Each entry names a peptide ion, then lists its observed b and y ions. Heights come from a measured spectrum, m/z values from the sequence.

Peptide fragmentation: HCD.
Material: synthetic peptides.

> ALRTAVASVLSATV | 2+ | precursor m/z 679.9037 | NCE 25
118.086 40 = y1
219.134 850 = y2
290.171 110 = y3
341.230 40 = b3
377.203 140 = y4
385.730 40 = b8^2
435.264 490 = b9^2
442.277 110 = b4
490.287 300 = y5
491.806 390 = b10^2
513.314 80 = b5
535.322 320 = b11^2
570.840 120 = b12^2
589.356 40 = y6
612.383 520 = b6
621.364 580 = b13^2
676.388 30 = y7
683.420 140 = b7
747.425 100 = y8
770.452 170 = b8
869.520 1000 = b9
982.604 700 = b10
1069.636 290 = b11
1140.674 610 = b12
1241.721 20 = b13

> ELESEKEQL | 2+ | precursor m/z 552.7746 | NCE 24
132.102 580 = y1
243.134 370 = b2
260.160 280 = y2
358.677 50 = b6^2
372.177 180 = b3
389.203 70 = y3
423.198 260 = b7^2
431.711 170 = y7^2
487.227 340 = b8^2
716.346 660 = b6
845.389 1000 = b7
862.415 120 = y7
973.447 870 = b8

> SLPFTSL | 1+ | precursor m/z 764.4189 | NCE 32
132.102 10 = y1
201.123 90 = b2
219.134 90 = y2
298.176 150 = b3
320.182 240 = y3
445.245 30 = b4
467.250 90 = y4
546.292 470 = b5
564.303 1000 = y5
677.387 20 = y6